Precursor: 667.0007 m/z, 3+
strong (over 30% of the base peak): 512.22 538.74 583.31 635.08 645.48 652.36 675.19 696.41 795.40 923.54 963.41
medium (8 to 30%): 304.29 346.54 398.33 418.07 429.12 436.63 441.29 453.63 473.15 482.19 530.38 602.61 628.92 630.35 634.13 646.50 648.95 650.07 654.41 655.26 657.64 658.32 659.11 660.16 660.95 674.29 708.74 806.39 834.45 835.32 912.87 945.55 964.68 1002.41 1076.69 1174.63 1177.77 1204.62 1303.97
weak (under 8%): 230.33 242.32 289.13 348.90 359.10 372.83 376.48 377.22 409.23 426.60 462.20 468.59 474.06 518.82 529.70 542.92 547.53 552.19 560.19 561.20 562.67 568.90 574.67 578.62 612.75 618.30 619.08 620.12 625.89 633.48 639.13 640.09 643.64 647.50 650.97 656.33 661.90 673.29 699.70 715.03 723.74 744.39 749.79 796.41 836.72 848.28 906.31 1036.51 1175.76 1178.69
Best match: [TMT6plex]-DQSDC[Carbamidomethyl]QLQVIAAHER, 99%
PTMs: a TMT 6/10/11-plex tag on the N-terminus and carbamidomethylation on C5
Chemical formula: C79[13C]4H136N25[15N]O29S
Theoretical neutral mass: 1997.9792 Da
Share of listed intensity explained: 50%
Bonds covered: 11 of 14
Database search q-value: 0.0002
Peaks accounted for: y_6 (696.41), b_9++ (652.36), y_5 (583.31), b_6 (963.41), b_7++ (538.74), y_8 (923.54), y_7 (795.40), b_4 (675.19), y_4 (512.22), b_6++ (482.19), b_4-NH3 (658.32), y_3 (441.29), b_14++ (912.87), b_5 (835.32), b_10++ (708.74), y_2 (304.29), y_7++ (398.33), prec-H2O+++ (660.95), y_9+++ (346.54), b_8 (1204.62), y_9++ (518.82), y_7 isotope (796.41), b_11++ (744.39), y_8++ (462.20), y_9 (1036.51)

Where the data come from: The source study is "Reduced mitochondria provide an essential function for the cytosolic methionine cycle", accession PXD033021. Sampled organism(s): Paratrimastix pyriformis. Sample details: material: cells; tmt channels: differential centrifugation subcellular fractions (LOPIT). Digestion protease: trypsin. The mass spectrometer used was Orbitrap Fusion, with CID as the fragmentation method. Fragment tolerance: 0.5 m/z.